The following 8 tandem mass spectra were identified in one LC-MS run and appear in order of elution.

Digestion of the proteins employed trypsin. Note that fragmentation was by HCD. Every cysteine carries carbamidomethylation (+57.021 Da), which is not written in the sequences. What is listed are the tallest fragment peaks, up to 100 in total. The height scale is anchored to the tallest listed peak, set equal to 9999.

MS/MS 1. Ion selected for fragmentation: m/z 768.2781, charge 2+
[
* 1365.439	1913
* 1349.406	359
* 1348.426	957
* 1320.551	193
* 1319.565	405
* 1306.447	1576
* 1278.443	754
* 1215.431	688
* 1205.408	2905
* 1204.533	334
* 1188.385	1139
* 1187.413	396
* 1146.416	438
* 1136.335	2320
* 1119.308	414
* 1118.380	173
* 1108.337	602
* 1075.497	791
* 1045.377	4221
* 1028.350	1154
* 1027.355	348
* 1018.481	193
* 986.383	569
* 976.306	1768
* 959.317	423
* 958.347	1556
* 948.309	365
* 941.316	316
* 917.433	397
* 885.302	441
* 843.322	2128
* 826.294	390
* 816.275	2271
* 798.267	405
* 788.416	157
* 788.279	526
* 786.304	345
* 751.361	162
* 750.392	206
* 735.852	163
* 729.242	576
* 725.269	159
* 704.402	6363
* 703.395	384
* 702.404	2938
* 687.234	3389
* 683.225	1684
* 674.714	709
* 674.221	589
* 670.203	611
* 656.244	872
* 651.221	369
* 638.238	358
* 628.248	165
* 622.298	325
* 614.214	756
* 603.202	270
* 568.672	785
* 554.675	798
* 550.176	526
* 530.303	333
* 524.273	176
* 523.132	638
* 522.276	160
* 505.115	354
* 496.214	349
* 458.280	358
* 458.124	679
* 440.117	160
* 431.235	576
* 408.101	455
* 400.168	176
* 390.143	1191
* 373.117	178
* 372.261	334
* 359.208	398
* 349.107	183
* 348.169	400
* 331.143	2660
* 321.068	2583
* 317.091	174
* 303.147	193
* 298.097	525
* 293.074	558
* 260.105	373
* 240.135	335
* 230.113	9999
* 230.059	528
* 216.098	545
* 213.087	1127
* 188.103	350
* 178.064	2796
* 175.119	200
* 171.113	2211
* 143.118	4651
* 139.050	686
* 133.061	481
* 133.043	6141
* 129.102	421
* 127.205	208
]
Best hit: AVCCSDGVHCCPN
Conf.: 0.99
Formula: C57H90N20O22S4
Calculated monoisotopic mass: 1534.5421 Da
Taxon: Stylophora pistillata
Neutral mass: 1534.542 Da
Peak annotations:
* 133.061 = y1
* 230.113 = y2
* 390.143 = y3
* 550.176 = y4
* 687.234 = y5
* 786.304 = y6
* 843.322 = y7
* 958.347 = y8
* 1045.377 = y9
* 1205.408 = y10
* 603.202 = y10²⁺
* 1365.439 = y11
* 683.225 = y11²⁺
* 171.113 = b2
* 331.143 = b3
* 986.383 = b9
* 1146.416 = b10
* 1306.447 = b11
* 213.087 = y2-NH3
* 373.117 = y3-NH3
* 670.203 = y5-NH3
* 826.294 = y7-NH3
* 941.316 = y8-NH3
* 1028.350 = y9-NH3
* 1187.413 = y10-H2O
* 1188.385 = y10-NH3
* 1348.426 = y11-NH3
* 674.221 = y11-H2O²⁺
* 674.714 = y11-NH3²⁺
* 143.118 = a2
* 303.147 = a3
* 1278.443 = a11
* 260.105 = int VC
* 293.074 = int CC-CO
* 298.097 = int HC
* 321.068 = int CC
* 408.101 = int CCS
* 458.124 = int HCC
* 133.043 = Imm-C(cam)

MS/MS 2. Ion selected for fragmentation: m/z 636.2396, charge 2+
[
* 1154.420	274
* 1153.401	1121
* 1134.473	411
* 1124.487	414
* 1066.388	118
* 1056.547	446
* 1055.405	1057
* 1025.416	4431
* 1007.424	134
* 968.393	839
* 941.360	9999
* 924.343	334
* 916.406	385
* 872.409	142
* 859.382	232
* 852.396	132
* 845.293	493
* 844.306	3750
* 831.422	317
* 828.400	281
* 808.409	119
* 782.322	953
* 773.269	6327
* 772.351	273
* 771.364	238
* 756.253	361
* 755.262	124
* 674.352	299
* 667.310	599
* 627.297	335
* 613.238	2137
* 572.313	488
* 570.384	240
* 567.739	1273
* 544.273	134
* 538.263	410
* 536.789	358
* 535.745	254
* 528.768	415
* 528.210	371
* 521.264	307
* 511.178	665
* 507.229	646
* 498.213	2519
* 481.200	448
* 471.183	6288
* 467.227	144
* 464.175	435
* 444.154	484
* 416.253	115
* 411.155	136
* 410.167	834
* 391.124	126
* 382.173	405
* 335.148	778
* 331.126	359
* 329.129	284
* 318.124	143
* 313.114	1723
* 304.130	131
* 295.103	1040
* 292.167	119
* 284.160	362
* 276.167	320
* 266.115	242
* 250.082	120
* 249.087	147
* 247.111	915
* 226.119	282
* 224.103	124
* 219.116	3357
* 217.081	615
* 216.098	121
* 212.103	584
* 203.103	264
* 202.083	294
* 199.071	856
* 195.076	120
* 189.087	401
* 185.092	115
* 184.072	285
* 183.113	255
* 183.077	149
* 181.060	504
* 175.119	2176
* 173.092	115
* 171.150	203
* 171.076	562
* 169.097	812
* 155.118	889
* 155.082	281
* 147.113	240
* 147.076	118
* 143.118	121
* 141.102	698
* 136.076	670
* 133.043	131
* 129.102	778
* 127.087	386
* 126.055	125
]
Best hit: ESNPACDYCR
Conf.: 0.99
Formula: C49H74N16O20S2
Calculated monoisotopic mass: 1270.4707 Da
Neutral mass: 1270.465 Da
Peak annotations:
* 175.119 = y1
* 335.148 = y2
* 498.213 = y3
* 613.238 = y4
* 773.269 = y5
* 844.306 = y6
* 941.360 = y7
* 471.183 = y7²⁺
* 1055.405 = y8
* 528.210 = y8²⁺
* 217.081 = b2
* 331.126 = b3
* 318.124 = y2-NH3
* 755.262 = y5-H2O
* 199.071 = b2-H2O
* 313.114 = b3-H2O
* 410.167 = b4-H2O
* 411.155 = b4-NH3
* 481.200 = b5-H2O
* 756.253 = b7-H2O
* 189.087 = a2
* 141.102 = int PA-CO
* 169.097 = int PA
* 184.072 = int SN-H2O
* 202.083 = int SN
* 212.103 = int NP
* 329.129 = int PAC
* 444.154 = int PACD
* 133.043 = Imm-C(cam)
* 136.076 = Imm-Y

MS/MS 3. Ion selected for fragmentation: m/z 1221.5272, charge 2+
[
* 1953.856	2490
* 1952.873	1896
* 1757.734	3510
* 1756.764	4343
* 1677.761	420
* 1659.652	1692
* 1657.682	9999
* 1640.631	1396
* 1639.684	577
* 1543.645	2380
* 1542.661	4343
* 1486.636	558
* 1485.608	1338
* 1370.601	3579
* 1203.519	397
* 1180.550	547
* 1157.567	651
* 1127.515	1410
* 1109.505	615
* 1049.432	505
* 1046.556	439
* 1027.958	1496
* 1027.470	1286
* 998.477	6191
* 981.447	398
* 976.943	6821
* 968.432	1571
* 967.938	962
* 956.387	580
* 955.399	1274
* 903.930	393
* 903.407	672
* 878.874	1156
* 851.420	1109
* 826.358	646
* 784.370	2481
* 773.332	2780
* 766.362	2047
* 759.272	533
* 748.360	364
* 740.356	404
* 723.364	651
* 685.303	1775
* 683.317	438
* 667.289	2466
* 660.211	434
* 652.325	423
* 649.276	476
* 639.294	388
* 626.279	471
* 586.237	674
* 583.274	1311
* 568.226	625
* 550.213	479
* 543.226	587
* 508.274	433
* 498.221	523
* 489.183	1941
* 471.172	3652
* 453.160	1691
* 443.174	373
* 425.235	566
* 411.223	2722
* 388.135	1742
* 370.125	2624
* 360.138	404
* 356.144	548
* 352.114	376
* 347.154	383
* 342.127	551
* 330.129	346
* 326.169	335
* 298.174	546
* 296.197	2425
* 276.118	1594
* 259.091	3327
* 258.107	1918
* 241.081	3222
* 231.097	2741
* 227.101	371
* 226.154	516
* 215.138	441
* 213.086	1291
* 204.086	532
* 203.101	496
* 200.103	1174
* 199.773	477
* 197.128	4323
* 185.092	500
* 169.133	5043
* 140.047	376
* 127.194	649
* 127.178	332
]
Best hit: EEETPVVN[Deamidated]GDGGEEPKPEEAAQE isolated at M+1
Conf.: 0.90
Formula: C100H153N25O46
Calculated monoisotopic mass: 2440.0402 Da
Neutral mass: 2441.040 Da (M+1 peak)
Peak annotations:
* 276.118 = y2
* 347.154 = y3
* 773.332 = y7
* 998.477 = y9
* 1127.515 = y10
* 1370.601 = y13
* 1485.608 = y14
* 1542.661 = y15
* 1657.682 = y16
* 1756.764 = y17
* 878.874 = y17²⁺
* 1952.873 = y19
* 976.943 = y19²⁺
* 1027.470 = y20²⁺
* 259.091 = b2
* 388.135 = b3
* 489.183 = b4
* 586.237 = b5
* 685.303 = b6
* 784.370 = b7
* 258.107 = y2-H2O
* 330.129 = y3-NH3
* 981.447 = y9-NH3
* 1109.505 = y10-H2O
* 1639.684 = y16-H2O
* 1640.631 = y16-NH3
* 967.938 = y19-H2O²⁺
* 968.432 = y19-NH3²⁺
* 241.081 = b2-H2O
* 370.125 = b3-H2O
* 471.172 = b4-H2O
* 568.226 = b5-H2O
* 667.289 = b6-H2O
* 766.362 = b7-H2O
* 826.358 = b16-NH3²⁺
* 231.097 = a2
* 360.138 = a3
* 169.133 = int PV-CO
* 197.128 = int PV
* 200.103 = int AQ
* 226.154 = int PK
* 227.101 = int EP
* 296.197 = int PVV
* 298.174 = int TPV
* 356.144 = int EEP
* 411.223 = int PVVN[Deamidated]
* 498.221 = int PEEAA
* 583.274 = int PVVN[Deamidated]GD
* 626.279 = int PEEAAQ
* 652.325 = int PKPEEA

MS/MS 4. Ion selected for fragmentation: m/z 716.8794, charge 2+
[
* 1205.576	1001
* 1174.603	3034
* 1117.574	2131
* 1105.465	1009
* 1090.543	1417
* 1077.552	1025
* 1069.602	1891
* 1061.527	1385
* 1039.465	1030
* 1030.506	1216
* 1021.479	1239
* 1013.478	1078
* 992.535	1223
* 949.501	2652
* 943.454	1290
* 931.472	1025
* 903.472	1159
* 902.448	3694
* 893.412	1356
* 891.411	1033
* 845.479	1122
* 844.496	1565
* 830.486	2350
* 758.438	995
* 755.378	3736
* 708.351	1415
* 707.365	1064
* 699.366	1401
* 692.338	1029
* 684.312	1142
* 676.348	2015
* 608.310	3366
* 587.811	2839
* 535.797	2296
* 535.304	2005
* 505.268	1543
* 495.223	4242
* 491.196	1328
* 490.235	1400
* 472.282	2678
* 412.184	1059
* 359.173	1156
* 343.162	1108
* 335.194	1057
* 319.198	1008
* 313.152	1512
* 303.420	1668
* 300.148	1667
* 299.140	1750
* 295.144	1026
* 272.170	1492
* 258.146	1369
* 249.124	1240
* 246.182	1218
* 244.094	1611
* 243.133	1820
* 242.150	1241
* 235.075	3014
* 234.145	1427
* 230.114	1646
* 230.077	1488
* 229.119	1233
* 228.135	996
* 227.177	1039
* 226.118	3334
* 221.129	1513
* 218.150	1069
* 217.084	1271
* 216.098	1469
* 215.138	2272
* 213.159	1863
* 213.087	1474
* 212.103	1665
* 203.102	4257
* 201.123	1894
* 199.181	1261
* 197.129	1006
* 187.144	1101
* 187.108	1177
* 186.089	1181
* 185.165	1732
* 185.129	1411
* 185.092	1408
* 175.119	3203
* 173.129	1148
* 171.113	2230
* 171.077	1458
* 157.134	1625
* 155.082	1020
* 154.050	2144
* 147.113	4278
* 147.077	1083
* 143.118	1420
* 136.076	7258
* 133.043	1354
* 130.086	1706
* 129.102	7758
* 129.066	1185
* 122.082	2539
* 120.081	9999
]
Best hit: VASPQSSVGFPEVK isolated at M+1
Conf.: 0.99
Formula: C64H102N16O21
Calculated monoisotopic mass: 1430.7405 Da
Neutral mass: 1431.744 Da (M+1 peak)
Peak annotations:
* 147.113 = y1
* 246.182 = y2
* 472.282 = y4
* 949.501 = y9
* 1077.552 = y10
* 1174.603 = y11
* 587.811 = y11²⁺
* 171.113 = b2
* 258.146 = b3
* 129.102 = y1-H2O
* 130.086 = y1-NH3
* 943.454 = b10-NH3
* 143.118 = a2
* 313.152 = int SPQ
* 120.081 = Imm-F

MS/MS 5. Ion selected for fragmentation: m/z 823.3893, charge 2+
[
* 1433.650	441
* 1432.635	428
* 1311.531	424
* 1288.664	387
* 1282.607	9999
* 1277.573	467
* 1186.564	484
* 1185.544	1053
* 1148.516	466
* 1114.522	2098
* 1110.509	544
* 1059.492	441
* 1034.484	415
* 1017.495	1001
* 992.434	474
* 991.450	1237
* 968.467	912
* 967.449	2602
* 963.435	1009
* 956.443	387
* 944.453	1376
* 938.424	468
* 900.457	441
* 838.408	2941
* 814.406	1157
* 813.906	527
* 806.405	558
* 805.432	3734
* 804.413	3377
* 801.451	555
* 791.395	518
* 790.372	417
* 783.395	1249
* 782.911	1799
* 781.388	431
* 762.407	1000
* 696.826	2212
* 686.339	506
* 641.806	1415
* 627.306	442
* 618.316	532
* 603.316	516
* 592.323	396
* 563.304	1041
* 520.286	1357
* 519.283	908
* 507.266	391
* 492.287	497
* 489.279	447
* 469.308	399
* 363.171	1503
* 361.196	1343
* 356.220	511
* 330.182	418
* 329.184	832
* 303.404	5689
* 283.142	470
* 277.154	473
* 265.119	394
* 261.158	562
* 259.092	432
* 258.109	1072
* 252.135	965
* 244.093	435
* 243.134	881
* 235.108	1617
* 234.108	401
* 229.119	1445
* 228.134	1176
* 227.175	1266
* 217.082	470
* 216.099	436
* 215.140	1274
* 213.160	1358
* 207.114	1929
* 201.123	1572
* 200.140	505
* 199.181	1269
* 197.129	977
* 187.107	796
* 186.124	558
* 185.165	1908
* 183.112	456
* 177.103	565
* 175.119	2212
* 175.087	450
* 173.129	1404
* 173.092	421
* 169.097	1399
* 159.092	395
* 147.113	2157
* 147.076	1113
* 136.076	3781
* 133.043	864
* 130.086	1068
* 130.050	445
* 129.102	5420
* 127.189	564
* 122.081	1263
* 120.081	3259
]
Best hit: YAQPAFEGYESLNR isolated at M+1
Conf.: 0.99
Formula: C74H105N19O24
Calculated monoisotopic mass: 1643.7580 Da
Taxon: Stylophora pistillata
Neutral mass: 1644.764 Da (M+1 peak)
Peak annotations:
* 175.119 = y1
* 489.279 = y4
* 618.316 = y5
* 781.388 = y6
* 838.408 = y7
* 967.449 = y8
* 1114.522 = y9
* 1185.544 = y10
* 1282.607 = y11
* 641.806 = y11²⁺
* 235.108 = b2
* 363.171 = b3
* 696.826 = y12-H2O²⁺
* 207.114 = a2
* 120.081 = Imm-F
* 136.076 = Imm-Y

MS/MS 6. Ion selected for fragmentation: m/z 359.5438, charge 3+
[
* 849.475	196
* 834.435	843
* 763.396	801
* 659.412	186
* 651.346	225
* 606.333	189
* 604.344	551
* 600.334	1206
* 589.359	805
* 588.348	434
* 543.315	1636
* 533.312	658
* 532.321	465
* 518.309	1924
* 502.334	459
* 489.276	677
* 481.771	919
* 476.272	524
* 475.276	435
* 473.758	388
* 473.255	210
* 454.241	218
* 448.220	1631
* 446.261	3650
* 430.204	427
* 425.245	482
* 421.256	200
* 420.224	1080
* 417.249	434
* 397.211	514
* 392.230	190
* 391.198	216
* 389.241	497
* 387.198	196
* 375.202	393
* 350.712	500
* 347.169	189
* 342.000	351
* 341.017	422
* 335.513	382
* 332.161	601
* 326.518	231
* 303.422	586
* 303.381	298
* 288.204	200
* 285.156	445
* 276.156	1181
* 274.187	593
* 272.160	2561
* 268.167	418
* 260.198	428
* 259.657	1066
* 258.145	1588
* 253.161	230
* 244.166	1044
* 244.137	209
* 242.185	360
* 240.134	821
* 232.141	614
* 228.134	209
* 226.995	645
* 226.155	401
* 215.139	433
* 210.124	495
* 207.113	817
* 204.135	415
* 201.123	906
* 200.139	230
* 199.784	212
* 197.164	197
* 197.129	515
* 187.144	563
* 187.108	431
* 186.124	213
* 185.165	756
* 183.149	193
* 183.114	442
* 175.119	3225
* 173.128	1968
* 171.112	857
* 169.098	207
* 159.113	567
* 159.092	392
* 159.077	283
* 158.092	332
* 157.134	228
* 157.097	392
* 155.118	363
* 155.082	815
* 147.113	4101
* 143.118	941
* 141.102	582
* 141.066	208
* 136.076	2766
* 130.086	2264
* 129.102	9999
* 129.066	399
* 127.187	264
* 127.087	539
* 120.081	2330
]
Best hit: IKAYGPGLEK isolated at M+1
Conf.: 0.99
Formula: C50H82N12O14
Calculated monoisotopic mass: 1074.6073 Da
Taxon: Stylophora pistillata
Neutral mass: 1075.610 Da (M+1 peak)
Peak annotations:
* 147.113 = y1
* 276.156 = y2
* 389.241 = y3
* 446.261 = y4
* 543.315 = y5
* 272.160 = y5²⁺
* 600.334 = y6
* 763.396 = y7
* 834.435 = y8
* 481.771 = y9²⁺
* 242.185 = b2
* 533.312 = b5
* 129.102 = y1-H2O
* 130.086 = y1-NH3
* 258.145 = y2-H2O
* 473.255 = y9-NH3²⁺
* 392.230 = b8-NH3²⁺
* 268.167 = int PGL
* 397.211 = int PGLE
* 420.224 = int KAYG
* 136.076 = Imm-Y
* 473.758 = y9-NH3²⁺+i

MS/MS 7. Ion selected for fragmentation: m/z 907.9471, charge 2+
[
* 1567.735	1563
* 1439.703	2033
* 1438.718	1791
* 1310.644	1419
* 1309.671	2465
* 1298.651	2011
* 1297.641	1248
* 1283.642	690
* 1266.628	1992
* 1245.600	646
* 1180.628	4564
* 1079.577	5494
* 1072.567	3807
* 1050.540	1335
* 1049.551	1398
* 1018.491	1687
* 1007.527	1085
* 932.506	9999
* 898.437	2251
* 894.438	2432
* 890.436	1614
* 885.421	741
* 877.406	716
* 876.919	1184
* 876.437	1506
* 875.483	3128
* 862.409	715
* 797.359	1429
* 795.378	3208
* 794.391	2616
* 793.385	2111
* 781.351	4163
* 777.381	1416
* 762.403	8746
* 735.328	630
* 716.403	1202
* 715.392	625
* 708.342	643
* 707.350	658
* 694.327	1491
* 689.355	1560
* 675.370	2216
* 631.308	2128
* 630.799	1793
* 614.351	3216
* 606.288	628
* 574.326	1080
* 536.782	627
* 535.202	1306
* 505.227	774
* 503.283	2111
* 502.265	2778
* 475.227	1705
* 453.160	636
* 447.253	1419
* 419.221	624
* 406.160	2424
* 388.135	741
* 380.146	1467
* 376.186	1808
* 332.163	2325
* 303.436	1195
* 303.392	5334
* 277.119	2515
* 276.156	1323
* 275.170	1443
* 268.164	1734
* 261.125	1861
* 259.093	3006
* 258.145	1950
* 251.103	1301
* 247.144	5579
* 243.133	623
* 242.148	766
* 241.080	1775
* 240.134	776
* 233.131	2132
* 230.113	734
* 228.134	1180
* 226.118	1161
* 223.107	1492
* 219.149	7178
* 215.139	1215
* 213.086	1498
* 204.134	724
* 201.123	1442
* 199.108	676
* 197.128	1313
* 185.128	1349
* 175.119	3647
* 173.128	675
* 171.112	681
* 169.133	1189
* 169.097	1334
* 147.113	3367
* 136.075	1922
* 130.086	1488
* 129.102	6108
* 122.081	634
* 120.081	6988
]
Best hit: VFEEETFGISTANIEK isolated at M+1
Conf.: 0.99
Formula: C81H124N18O29
Calculated monoisotopic mass: 1812.8782 Da
Neutral mass: 1813.880 Da (M+1 peak)
Peak annotations:
* 147.113 = y1
* 276.156 = y2
* 503.283 = y4
* 574.326 = y5
* 675.370 = y6
* 762.403 = y7
* 875.483 = y8
* 932.506 = y9
* 1079.577 = y10
* 1180.628 = y11
* 1309.671 = y12
* 1438.718 = y13
* 1567.735 = y14
* 247.144 = b2
* 376.186 = b3
* 505.227 = b4
* 735.328 = b6
* 129.102 = y1-H2O
* 130.086 = y1-NH3
* 258.145 = y2-H2O
* 219.149 = a2
* 898.437 = precursor-H2O²⁺
* 388.135 = int EEE
* 406.160 = int FEE
* 535.202 = int FEEE
* 120.081 = Imm-F

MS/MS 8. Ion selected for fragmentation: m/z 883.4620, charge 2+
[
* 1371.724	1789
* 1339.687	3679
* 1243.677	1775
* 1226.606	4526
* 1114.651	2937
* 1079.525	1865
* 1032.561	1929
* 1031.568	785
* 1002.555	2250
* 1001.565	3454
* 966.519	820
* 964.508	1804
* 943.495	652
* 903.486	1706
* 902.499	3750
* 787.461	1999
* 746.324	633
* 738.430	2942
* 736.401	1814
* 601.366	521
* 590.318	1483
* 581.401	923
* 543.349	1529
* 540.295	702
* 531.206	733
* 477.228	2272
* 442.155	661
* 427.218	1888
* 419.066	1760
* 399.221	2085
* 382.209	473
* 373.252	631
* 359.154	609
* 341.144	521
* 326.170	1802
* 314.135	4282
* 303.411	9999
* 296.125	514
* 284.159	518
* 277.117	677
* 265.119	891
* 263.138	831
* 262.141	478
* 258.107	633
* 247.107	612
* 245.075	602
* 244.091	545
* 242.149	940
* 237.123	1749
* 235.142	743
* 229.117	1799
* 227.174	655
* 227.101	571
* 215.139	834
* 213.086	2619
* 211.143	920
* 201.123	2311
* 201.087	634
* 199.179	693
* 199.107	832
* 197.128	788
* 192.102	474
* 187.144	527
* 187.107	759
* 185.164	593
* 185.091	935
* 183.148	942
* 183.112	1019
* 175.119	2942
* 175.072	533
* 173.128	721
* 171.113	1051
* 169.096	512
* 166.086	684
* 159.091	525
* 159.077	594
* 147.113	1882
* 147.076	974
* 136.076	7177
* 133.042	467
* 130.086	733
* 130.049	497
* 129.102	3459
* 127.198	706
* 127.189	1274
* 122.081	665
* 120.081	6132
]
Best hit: TPDILFDNFIITNDK
Conf.: 0.90
Formula: C81H124N18O26
Calculated monoisotopic mass: 1764.8934 Da
Taxon: Stylophora pistillata
Neutral mass: 1764.909 Da
Peak annotations:
* 147.113 = y1
* 262.141 = y2
* 477.228 = y4
* 590.318 = y5
* 964.508 = y8
* 1079.525 = y9
* 1226.606 = y10
* 1339.687 = y11
* 199.107 = b2
* 314.135 = b3
* 427.218 = b4
* 129.102 = y1-H2O
* 130.086 = y1-NH3
* 359.154 = y3-NH3
* 296.125 = b3-H2O
* 171.113 = a2
* 399.221 = a4
* 326.170 = int PDI
* 120.081 = Imm-F